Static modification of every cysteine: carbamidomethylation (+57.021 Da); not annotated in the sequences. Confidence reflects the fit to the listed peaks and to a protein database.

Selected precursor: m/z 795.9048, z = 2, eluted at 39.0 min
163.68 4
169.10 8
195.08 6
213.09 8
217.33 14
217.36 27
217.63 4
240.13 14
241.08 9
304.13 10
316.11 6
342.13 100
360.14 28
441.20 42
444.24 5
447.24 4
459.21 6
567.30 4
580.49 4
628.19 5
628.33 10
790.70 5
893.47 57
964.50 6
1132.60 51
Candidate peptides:
- [Acetyl]-SETVPAAPPAPSPAEK	90%
Chemical formula: C70H111N17O25 | Calculated monoisotopic mass: 1589.7937 Da | Precursor mass error: +0.8 ppm | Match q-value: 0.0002 | Source protein: H1.12 linker histone, cluster member (H1-12, A5PK20) | Protein positions: 2-17 | Protein's organism: Bos taurus | Precursor neutral mass: 1589.795 Da
Interpreted peaks:
342.13: b3-H2O
893.47: y9
1132.60: y12
441.20: b4-H2O
360.14: b3
240.13: int PAA
628.33: y6
241.08: b2-H2O
169.10: int PA
964.50: y10
459.21: b4
444.24: y4
447.24: y9^2

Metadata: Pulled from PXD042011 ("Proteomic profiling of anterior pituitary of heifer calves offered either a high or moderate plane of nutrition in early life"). Sample from Bos taurus. Experimental condition: material: anterior pituitary; time: 21 weeks of age. The protease used was trypsin. Tandem mass spectra were obtained on Q Exactive HF by means of HCD fragmentation.